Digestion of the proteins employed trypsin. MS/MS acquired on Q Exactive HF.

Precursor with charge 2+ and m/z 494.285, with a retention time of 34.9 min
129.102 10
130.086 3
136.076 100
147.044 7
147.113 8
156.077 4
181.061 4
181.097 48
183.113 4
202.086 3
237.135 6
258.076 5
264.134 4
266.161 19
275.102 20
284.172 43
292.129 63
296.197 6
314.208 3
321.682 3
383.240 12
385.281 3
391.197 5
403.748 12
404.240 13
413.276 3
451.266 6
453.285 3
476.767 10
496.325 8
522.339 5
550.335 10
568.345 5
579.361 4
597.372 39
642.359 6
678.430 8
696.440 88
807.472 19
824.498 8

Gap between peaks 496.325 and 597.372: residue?
The step is 101.047; threonine (T) has residue mass 101.048 and matches it.

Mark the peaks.
147.11: y1 +K | 284.17: y2 +H | 383.24: y3 +V | 496.33: y4 +L | 597.37: y5 +T | 696.44: y6 +V | 824.50: y7 +Q | 292.13: b2 +YQ | 391.20: b3 +V | 129.10: y1-H2O | 130.09: y1-NH3 | 266.16: y2-H2O | 579.36: y5-H2O | 678.43: y6-H2O | 807.47: y7-NH3 | 403.75: y7-H2O++ | 404.24: y7-NH3++ | 275.10: b2-NH3 | 264.13: a2 | 237.14: int(VH) | 296.20: int(VTL-H2O) | 314.21: int(VTL) | 413.28: int(VTLV) | 451.27: int(TLVH) | 136.08: immonium Y

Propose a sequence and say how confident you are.
YQVTLVHK [99%]